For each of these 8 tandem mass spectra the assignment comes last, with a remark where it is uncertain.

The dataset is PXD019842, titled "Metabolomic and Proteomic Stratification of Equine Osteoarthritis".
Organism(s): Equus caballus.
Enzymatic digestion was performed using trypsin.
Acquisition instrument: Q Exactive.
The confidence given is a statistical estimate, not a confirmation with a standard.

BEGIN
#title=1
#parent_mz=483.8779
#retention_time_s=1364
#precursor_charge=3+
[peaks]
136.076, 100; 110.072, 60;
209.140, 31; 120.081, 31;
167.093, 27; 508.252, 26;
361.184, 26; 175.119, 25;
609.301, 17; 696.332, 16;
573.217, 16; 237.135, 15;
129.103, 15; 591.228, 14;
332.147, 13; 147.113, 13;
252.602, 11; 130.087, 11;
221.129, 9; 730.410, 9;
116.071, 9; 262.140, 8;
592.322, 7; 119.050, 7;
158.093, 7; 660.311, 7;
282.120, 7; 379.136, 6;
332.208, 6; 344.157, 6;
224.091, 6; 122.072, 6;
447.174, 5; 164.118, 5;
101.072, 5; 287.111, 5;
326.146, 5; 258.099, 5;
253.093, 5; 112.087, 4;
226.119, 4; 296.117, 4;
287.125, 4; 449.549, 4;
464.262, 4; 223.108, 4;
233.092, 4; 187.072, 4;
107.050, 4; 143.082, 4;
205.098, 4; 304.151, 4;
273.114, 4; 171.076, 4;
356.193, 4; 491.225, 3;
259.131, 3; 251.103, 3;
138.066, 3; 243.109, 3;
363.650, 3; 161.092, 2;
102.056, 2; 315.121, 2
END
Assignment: [+57.0215]-HHDGSYSTFGER - uncertain; or HH[+57.0215]DGSYSTFGER - outside chance; or H[+57.0215]HDGSYSTFGER - outside chance
Marked peaks under the best match: {"175.119": "y1", "361.184": "y3", "508.252": "y4", "609.301": "y5", "696.332": "y6", "332.147": "b2", "447.174": "b3", "224.091": "b3++", "252.602": "b4++", "591.228": "b5", "296.117": "b5++", "158.093": "y1-NH3", "344.157": "y3-NH3", "491.225": "y4-NH3", "573.217": "b5-H2O", "287.111": "b5-H2O++", "167.093": "a1", "304.151": "a2", "187.072": "int. GE", "205.098": "int. FG", "223.108": "int. SY-CO", "233.092": "int. SY-H2O", "251.103": "int. SY", "253.093": "int. HD", "102.056": "immonium E", "110.072": "immonium H", "112.087": "immonium R-NH3", "120.081": "immonium F", "136.076": "immonium Y"}

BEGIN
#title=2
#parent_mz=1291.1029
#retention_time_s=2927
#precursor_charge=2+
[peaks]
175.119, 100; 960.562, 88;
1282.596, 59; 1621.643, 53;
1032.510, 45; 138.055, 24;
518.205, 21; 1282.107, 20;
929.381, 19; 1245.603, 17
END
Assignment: KNC[+57.0215]DLFEEVGEYDFQNALIVR with a sodium ion in place of a proton (+21.982 Da) (unlocalised) - uncertain
Marked peaks: {"175.119": "y1", "960.562": "y8", "1032.510": "y17++", "518.205": "b4", "929.381": "b7", "1621.643": "b13", "1282.107": "parent-H2O++", "1282.596": "parent-NH3++"}

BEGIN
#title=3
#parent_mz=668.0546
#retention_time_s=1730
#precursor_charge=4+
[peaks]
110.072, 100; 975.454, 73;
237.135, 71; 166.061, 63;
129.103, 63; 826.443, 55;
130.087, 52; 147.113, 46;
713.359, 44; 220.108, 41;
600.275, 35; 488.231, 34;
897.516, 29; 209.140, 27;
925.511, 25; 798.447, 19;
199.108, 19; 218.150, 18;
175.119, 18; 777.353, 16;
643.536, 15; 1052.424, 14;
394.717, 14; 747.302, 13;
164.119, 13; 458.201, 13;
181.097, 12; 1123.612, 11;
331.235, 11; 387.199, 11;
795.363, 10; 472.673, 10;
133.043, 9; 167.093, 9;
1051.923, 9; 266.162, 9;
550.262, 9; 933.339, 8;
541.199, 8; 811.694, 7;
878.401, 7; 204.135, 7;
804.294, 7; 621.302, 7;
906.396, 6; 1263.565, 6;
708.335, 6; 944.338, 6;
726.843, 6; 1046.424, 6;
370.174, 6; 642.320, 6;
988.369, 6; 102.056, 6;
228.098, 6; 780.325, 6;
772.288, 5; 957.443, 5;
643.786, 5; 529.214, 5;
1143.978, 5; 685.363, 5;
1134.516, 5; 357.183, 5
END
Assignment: VHKEC[+57.0215]C[+57.0215]H[+57.0215]GDLLEC[+57.0215]ADDRADLAK - outside chance; or VHK[+57.0215]EC[+57.0215]C[+57.0215]HGDLLEC[+57.0215]ADDRADLAK - outside chance; or VHKE[+57.0215]C[+57.0215]C[+57.0215]HGDLLEC[+57.0215]ADDRADLAK - outside chance
Marked peaks under the best match: {"147.113": "y1", "218.150": "y2", "331.235": "y3", "394.717": "y7++", "1134.516": "y10", "1263.565": "y11", "811.694": "y20+++", "237.135": "b2", "780.325": "b19+++", "129.103": "y1-H2O", "130.087": "y1-NH3", "1143.978": "y19-H2O++", "209.140": "a2", "458.201": "int. ADDR", "102.056": "immonium E", "110.072": "immonium H", "133.043": "immonium C(cam)"}

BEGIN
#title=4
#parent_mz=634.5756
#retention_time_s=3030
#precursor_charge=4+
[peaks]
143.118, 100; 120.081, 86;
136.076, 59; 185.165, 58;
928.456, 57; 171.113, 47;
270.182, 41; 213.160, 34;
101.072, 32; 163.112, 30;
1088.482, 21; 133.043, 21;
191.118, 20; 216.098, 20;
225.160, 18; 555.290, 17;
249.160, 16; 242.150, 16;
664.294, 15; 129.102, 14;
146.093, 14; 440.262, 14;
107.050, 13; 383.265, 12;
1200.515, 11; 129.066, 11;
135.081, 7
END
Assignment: GLVLVAFSQYLQQC[+57.0215]PFEDH[+57.0215]VK - uncertain
Marked peaks: {"440.262": "y3", "555.290": "y4", "928.456": "y7", "1088.482": "y8", "171.113": "b2", "270.182": "b3", "383.265": "b4", "129.102": "y1-H2O", "664.294": "y10-NH3++", "143.118": "a2", "185.165": "int. LV-CO", "213.160": "int. LV", "216.098": "int. SQ", "242.150": "int. LQ", "101.072": "immonium Q", "120.081": "immonium F", "133.043": "immonium C(cam)", "136.076": "immonium Y"}

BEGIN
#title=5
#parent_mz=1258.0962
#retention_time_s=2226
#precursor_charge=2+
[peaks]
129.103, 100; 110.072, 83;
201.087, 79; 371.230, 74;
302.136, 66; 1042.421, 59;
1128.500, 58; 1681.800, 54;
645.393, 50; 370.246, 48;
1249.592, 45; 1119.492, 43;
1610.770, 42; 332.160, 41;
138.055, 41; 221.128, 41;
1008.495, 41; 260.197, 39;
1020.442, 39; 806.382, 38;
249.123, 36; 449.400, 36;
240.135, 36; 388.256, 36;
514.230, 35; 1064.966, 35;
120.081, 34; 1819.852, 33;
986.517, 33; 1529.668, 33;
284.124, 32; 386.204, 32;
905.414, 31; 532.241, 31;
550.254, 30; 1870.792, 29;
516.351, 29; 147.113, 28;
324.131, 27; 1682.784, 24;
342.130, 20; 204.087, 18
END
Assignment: AETFTFHADIC[+57.0215]TLPEDEKQIK and a sodium ion in place of a proton (+21.982 Da), position not fixed by the fragments - probable
Protein match: Albumin (ALB, P35747); Location: 527-547
Marked peaks: {"147.113": "y1", "260.197": "y2", "388.256": "y3", "516.351": "y4", "645.393": "y5", "986.517": "y8", "1610.770": "y13", "1681.800": "y14", "201.087": "b2", "302.136": "b3", "550.254": "b5", "905.414": "b8", "1042.421": "b9", "1529.668": "b13", "1870.792": "b16", "1128.500": "b19++", "129.103": "y1-H2O", "370.246": "y3-H2O", "371.230": "y3-NH3", "284.124": "b3-H2O", "532.241": "b5-H2O", "1119.492": "b19-H2O++", "221.128": "int. TF-CO", "249.123": "int. TF", "342.130": "int. PED", "386.204": "int. EKQ", "110.072": "immonium H", "120.081": "immonium F"}

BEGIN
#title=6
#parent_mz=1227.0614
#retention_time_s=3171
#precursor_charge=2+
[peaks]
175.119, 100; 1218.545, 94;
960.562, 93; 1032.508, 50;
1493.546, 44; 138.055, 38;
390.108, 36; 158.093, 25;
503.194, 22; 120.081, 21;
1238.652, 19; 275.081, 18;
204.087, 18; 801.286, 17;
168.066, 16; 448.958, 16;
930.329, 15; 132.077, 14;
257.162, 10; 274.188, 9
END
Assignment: NC[+57.0215]DLFEEVGEYDFQNALIVR + a sodium ion in place of a proton (+21.982 Da) (site open) - uncertain
Marked peaks: {"175.119": "y1", "274.188": "y2", "960.562": "y8", "1238.652": "y10", "1032.508": "y17++", "275.081": "b2", "390.108": "b3", "503.194": "b4", "801.286": "b6", "930.329": "b7", "1493.546": "b12", "158.093": "y1-NH3", "257.162": "y2-NH3", "1218.545": "parent-NH3++", "120.081": "immonium F"}

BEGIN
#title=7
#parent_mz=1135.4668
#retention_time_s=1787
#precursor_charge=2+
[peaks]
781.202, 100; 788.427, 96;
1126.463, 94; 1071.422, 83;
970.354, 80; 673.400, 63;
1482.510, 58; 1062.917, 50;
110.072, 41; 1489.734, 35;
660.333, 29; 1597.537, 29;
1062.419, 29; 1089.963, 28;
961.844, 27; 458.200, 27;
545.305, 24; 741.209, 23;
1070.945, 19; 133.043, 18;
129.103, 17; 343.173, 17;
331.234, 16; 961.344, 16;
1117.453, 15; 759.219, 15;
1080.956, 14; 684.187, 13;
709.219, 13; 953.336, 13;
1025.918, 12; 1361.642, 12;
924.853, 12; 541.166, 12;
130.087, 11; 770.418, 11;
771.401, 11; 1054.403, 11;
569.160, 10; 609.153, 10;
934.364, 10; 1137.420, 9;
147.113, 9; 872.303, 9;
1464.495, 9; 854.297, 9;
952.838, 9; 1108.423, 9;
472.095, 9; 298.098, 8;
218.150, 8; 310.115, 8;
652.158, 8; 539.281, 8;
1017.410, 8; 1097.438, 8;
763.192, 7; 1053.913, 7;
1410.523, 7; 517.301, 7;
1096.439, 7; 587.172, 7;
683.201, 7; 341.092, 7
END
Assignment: EC[+57.0215]C[+57.0215]HGDLLEC[+57.0215]ADDRADLAK plus a sodium ion in place of a proton (+21.982 Da), site not determined - probable
Marked peaks: {"147.113": "y1", "218.150": "y2", "331.234": "y3", "517.301": "y5", "673.400": "y6", "788.427": "y7", "1070.945": "y18++", "587.172": "b4", "759.219": "b6", "872.303": "b7", "1482.510": "b12", "1597.537": "b13", "970.354": "b16++", "1062.419": "b18++", "129.103": "y1-H2O", "130.087": "y1-NH3", "770.418": "y7-H2O", "771.401": "y7-NH3", "569.160": "b4-H2O", "741.209": "b6-H2O", "854.297": "b7-H2O", "1464.495": "b12-H2O", "961.344": "b16-H2O++", "961.844": "b16-NH3++", "1126.463": "parent-H2O++", "298.098": "int. C[+57.0215]H", "310.115": "int. HGD", "343.173": "int. DRA", "458.200": "int. DRAD", "110.072": "immonium H", "133.043": "immonium C(cam)", "1062.917": "b18++ isotope"}

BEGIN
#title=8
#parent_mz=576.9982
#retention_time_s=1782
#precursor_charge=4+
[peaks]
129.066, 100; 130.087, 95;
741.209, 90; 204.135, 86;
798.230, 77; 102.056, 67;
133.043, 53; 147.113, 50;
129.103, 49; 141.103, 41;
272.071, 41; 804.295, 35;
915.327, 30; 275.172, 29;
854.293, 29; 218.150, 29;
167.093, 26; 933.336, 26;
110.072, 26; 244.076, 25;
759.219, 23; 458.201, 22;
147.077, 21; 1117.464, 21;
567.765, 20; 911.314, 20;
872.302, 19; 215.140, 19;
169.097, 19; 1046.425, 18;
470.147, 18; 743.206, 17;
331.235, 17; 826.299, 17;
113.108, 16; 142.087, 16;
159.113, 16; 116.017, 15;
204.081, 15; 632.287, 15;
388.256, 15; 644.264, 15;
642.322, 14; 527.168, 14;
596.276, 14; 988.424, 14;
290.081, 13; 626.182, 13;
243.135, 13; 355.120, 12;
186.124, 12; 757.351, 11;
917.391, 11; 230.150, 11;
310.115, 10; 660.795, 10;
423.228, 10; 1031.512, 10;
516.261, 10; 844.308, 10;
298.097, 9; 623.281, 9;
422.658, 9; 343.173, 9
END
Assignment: EC[+57.0215]C[+57.0215]HGDLLEC[+57.0215]ADD[+57.0215]RADLAK - outside chance; or EC[+57.0215]C[+57.0215]HGDLLEC[+57.0215]ADDRAD[+57.0215]LAK - outside chance
Marked peaks under the best match: {"147.113": "y1", "218.150": "y2", "331.235": "y3", "423.228": "y7++", "1031.512": "y9", "516.261": "y9++", "596.276": "y10++", "660.795": "y11++", "290.081": "b2", "759.219": "b6", "872.302": "b7", "129.103": "y1-H2O", "130.087": "y1-NH3", "272.071": "b2-H2O", "626.182": "b5-H2O", "741.209": "b6-H2O", "854.293": "b7-H2O", "102.056": "a1", "844.308": "a7", "310.115": "int. HGD", "343.173": "int. RAD", "355.120": "int. C[+57.0215]HG", "470.147": "int. C[+57.0215]HGD", "110.072": "immonium H", "133.043": "immonium C(cam)"}